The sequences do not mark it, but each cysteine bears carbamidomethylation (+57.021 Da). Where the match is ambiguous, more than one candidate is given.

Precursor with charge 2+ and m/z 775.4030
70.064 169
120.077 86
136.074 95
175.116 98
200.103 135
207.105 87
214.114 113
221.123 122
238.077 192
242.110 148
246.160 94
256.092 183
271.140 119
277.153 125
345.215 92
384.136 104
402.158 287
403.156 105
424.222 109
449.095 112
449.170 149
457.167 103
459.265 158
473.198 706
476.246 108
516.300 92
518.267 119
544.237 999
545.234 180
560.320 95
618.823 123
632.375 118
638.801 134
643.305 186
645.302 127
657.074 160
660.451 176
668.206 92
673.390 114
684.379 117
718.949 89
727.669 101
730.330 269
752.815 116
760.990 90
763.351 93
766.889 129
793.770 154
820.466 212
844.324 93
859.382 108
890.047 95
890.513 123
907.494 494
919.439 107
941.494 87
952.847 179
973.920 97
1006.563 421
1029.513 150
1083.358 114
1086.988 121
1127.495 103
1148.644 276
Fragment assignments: 544.237 (b6); 473.198 (b5); 907.494 (y8); 1006.563 (y9); 402.158 (b4); 1148.644 (y11); 730.330 (b8); 820.466 (y7); 643.305 (b7); 256.092 (b3-H2O); 459.265 (y4); 200.103 (int. QA); 766.889 (prec-NH3^2+); 271.140 (int. QAA); 673.390 (y6); 476.246 (int. FLTN); 859.382 (b9-H2O); 175.116 (y1); 560.320 (y5); 246.160 (y2)
Best hit: [Formyl]-GSTQAAVSFLTNVAR (0.85)
Calculated mass: 1548.7896 Da; Bonds covered: 10 of 14; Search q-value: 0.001; Protein: Prohibitin (L484_017655, W9S8G3); Precursor neutral mass: 1548.791 Da; Order taken from the database: G1-Q4, N12-V13

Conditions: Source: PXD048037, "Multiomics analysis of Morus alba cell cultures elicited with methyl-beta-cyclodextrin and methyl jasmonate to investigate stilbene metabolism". Source species: Morus alba. The sample: material: suspension culture cells; extract: total protein, phenol extraction, tryptic digest; time: 72 h. The proteins were cleaved with trypsin. Fragmentation by CID; spectra measured on 6550 iFunnel Q-TOF LC/MS.